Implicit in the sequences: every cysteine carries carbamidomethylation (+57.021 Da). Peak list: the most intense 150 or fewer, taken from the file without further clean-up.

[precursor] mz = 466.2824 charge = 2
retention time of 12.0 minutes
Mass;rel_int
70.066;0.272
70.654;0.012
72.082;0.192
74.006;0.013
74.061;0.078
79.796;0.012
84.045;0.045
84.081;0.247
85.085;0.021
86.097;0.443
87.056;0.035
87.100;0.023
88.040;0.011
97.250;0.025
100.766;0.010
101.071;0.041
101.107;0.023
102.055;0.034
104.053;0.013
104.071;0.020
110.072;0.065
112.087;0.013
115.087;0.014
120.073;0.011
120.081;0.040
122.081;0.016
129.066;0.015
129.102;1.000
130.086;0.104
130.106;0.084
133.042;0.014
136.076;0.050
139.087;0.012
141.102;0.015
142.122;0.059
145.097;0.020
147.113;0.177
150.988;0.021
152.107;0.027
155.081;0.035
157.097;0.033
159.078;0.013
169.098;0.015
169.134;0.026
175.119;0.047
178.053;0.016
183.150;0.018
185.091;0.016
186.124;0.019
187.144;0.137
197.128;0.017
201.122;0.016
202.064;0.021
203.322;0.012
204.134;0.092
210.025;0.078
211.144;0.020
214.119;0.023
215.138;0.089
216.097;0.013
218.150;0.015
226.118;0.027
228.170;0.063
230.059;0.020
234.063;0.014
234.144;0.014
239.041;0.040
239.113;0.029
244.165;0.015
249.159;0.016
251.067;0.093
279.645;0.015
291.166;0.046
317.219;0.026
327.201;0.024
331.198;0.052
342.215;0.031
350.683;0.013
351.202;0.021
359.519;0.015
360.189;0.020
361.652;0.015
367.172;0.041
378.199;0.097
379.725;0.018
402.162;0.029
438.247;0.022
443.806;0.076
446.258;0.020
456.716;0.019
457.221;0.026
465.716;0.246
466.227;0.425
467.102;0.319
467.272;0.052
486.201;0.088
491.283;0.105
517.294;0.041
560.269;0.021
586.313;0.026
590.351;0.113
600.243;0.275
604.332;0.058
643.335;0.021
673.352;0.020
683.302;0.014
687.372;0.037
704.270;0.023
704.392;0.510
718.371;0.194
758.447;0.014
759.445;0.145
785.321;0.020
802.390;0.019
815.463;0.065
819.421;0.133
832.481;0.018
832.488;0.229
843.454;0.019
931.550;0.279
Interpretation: VKNVLSSGK 0.99
Chemical formula: C40H74N12O13
Error: +0.4 ppm
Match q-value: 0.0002
Assignments:
m/z 72.082: imm. V
m/z 84.081: imm. K-17
m/z 85.085: imm. K-17 M+1
m/z 86.097: imm. L/I
m/z 87.056: imm. N
m/z 87.100: imm. L/I M+1
m/z 101.107: imm. K
m/z 129.102: y(1)-18
m/z 130.086: y(1)-17
m/z 130.106: y(1)-18 M+1
m/z 147.113: y(1)
m/z 186.124: y(2)-18
m/z 204.134: y(2)
m/z 211.144: b(2)-17
m/z 228.170: b(2)
m/z 291.166: y(3)
m/z 327.201: int NVL
m/z 342.215: b(3)
m/z 360.189: y(4)-18
m/z 378.199: y(4)
m/z 491.283: y(5)
m/z 590.351: y(6)
m/z 687.372: y(7)-17
m/z 704.392: y(7)
m/z 815.463: y(8)-17
m/z 832.488: y(8)
m/z 931.550: prec

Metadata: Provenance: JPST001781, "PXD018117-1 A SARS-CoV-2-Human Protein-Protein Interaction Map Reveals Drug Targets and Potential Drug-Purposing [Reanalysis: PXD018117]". Digestion: trypsin. MS/MS acquired on Q Exactive Plus.